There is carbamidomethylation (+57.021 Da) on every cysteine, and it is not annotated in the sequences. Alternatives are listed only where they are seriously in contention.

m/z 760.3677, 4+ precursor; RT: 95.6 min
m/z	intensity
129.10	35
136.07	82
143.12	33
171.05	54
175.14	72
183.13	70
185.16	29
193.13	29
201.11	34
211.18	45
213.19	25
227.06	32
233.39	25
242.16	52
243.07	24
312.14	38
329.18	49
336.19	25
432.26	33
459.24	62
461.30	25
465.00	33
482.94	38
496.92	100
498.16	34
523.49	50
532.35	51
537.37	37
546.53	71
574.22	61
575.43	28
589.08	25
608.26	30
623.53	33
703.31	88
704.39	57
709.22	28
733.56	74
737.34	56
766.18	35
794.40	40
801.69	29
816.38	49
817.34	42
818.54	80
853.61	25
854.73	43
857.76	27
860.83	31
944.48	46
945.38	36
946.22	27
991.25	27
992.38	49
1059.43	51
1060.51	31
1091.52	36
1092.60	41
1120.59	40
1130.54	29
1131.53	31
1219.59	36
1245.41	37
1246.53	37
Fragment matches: 175.14 y1 +R, 312.14 y2 +H, 459.24 y3 +F, 574.22 y4 +D, 703.31 y5 +E, 816.38 y6 +I, 944.48 y7 +Q, 1059.43 y8 +D, 1130.54 y9 +A, 1245.41 y10 +D, 818.54 y14(2+), 853.61 y15(2+) +A, 129.10 b2 +GA, 1120.59 b11, 1219.59 b12 +V, 136.07 Y immonium, 1060.51 y8+i
Putative peptide: GAPLLGEHTDEVLAGLGYDADQIEDFHR
Est. probability: 99%
Next best: none
PTMs: none
Chemical formula: C133H200N36O46
Precursor mass error: -0.0 ppm
Matched intensity: 32%
Source protein: Formyl-CoA:oxalate CoA-transferase (frc, I7G1A9)
Neutral mass: 3037.442 Da
Stretches of unproven order: G1-A2, P3-E11, G15-Y18

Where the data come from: The sample was sourced from Mycolicibacterium smegmatis. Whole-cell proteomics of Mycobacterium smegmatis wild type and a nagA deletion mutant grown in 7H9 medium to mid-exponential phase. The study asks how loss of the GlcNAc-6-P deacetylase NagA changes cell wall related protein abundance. Digestion of the proteins employed trypsin. Instrument = Orbitrap Fusion. Fragments were measured at unit resolution, so match them within 0.5 m/z.